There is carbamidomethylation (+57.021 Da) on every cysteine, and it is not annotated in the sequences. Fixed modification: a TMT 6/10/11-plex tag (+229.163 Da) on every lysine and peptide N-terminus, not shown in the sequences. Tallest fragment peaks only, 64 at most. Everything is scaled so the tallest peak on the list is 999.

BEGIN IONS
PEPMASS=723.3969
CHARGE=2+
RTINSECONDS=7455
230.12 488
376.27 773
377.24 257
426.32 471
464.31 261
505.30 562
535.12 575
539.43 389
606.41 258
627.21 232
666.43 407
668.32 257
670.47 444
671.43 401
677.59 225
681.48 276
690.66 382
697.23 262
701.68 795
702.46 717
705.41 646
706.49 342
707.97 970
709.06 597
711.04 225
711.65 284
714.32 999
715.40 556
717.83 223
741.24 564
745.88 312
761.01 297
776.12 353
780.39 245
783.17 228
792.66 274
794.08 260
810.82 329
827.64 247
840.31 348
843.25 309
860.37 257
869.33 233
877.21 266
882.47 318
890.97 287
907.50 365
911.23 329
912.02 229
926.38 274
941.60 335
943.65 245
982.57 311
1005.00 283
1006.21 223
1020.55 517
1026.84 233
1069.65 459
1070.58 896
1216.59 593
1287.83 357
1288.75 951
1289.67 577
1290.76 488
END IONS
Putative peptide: FSAMFQEK
Certainty: 98%
Chemical formula: C61[13C]8H106N12[15N]2O17S | Calculated monoisotopic mass: 1444.7790 Da | Intensity explained: 24% | Measured neutral mass: 1444.779 Da | Stretches of unproven order: F5-Q6
Peak labels: [(376.27, "y1+"), (464.31, "b2+"), (505.30, "y2+"), (535.12, "b3+ or y7++"), (666.43, "b4+"), (714.32, "precursor-H2O++"), (780.39, "y4+"), (911.23, "y5+"), (941.60, "b6+"), (982.57, "y6+"), (1069.65, "y7+"), (1070.58, "b7+")]

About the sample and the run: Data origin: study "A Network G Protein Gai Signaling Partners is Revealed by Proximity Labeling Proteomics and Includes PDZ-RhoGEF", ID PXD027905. The sample analysed here came from Homo sapiens. Proteins were cut into peptides with trypsin. Spectra were acquired by CID fragmentation; the instrument was Orbitrap Fusion. Fragment masses are of low resolution, good to about 0.5 m/z.